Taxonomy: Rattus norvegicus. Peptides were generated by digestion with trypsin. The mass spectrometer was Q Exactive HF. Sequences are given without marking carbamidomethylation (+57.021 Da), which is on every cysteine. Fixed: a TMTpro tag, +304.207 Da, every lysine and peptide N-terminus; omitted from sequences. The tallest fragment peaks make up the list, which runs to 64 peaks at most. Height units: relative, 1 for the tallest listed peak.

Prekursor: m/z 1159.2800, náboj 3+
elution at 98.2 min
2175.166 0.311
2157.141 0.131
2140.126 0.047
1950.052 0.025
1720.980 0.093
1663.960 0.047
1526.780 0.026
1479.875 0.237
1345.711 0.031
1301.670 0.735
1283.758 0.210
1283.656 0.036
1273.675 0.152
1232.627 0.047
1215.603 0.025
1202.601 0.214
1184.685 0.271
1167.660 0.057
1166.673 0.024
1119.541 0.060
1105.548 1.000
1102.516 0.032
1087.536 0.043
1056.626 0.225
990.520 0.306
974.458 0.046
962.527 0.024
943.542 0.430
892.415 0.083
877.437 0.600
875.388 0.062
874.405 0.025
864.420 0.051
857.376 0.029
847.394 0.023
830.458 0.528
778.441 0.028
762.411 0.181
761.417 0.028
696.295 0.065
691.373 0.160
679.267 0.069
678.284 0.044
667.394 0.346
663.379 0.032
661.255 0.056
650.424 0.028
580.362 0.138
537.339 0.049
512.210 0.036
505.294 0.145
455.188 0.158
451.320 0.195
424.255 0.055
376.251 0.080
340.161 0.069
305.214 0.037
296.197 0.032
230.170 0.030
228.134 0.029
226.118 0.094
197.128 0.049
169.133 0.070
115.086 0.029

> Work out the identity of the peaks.
m/z 451.320: y_1 +K
m/z 580.362: y_2 +E
m/z 667.394: y_3 +S
m/z 830.458: y_4 +Y
m/z 943.542: y_5 +I
m/z 1056.626: y_6 +I
m/z 1184.685: y_7 +Q
m/z 1283.758: y_8 +V
m/z 1479.875: y_10 +PV
m/z 1663.960: y_12 +PS
m/z 1720.980: y_13 +G
m/z 1950.052: y_15 +ND
m/z 2175.166: y_17 +PQ
m/z 376.251: b_1 +A
m/z 505.294: b_2 +E
m/z 691.373: b_3 +W
m/z 762.411: b_4 +A
m/z 877.437: b_5 +D
m/z 990.520: b_6 +I
m/z 1105.548: b_7 +D
m/z 1202.601: b_8 +P
m/z 1301.670: b_9 +V
m/z 1526.780: b_11 +PQ
m/z 1166.673: y_7-H2O
m/z 1167.660: y_7-NH3
m/z 2157.141: y_17-H2O
m/z 1087.536: b_7-H2O
m/z 1283.656: b_9-H2O
m/z 663.379: a_3
m/z 962.527: a_6
m/z 1273.675: a_9
m/z 169.133: internal-PV-CO
m/z 197.128: internal-PV
m/z 226.118: internal-PQ
m/z 228.134: internal-VQ
m/z 296.197: internal-PVV
m/z 340.161: internal-PQN
m/z 424.255: internal-PVVQ
m/z 455.188: internal-PQND
m/z 512.210: internal-PQNDG
m/z 537.339: internal-PVVQI
m/z 650.424: internal-PVVQII
m/z 305.214: intact tag

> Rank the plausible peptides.
AEWADIDPVPQNDGPSPVVQIIYSEK
Reliability: high

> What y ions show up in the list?
y1, y2, y3, y4, y5, y6, y7, y8, y10, y12, y13, y15 and y17.

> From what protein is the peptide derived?
Protein farnesyltransferase/geranylgeranyltransferase type-1 subunit alpha (Fnta, Q04631), residues 70 to 95.